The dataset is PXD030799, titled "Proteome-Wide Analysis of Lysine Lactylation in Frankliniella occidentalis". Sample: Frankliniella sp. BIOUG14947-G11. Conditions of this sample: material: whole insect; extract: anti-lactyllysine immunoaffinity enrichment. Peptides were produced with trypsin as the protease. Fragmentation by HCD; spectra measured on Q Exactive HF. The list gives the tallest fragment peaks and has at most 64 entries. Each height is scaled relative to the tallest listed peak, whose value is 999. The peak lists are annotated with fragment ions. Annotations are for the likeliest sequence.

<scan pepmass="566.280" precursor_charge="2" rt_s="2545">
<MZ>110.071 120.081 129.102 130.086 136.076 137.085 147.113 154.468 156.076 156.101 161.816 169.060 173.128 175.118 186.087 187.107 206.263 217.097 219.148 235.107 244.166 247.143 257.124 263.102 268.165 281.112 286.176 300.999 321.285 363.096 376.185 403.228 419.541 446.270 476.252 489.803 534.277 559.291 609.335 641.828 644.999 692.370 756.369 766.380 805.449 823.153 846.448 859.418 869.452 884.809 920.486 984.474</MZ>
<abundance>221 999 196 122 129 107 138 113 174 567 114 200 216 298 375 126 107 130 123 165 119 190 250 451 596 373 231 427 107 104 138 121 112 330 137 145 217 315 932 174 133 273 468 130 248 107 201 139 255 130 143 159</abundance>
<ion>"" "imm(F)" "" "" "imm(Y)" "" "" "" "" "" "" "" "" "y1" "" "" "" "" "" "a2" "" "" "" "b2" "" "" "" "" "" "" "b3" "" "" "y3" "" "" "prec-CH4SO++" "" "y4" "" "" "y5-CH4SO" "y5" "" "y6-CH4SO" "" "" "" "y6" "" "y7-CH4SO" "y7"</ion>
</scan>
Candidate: FDLM[Oxidation]YGK[hydroxyisobutyryl]R, 90%
Modified residues: oxidation on M4 and hydroxyisobutyrylation on K7
Molecular formula: C51H78N12O15S
Calculated mass: 1130.5430 Da
Bonds covered: 6 of 7
Source protein: Tubulin alpha chain (KUF71_001440, A0AAE1HJU3)
Location: 391-398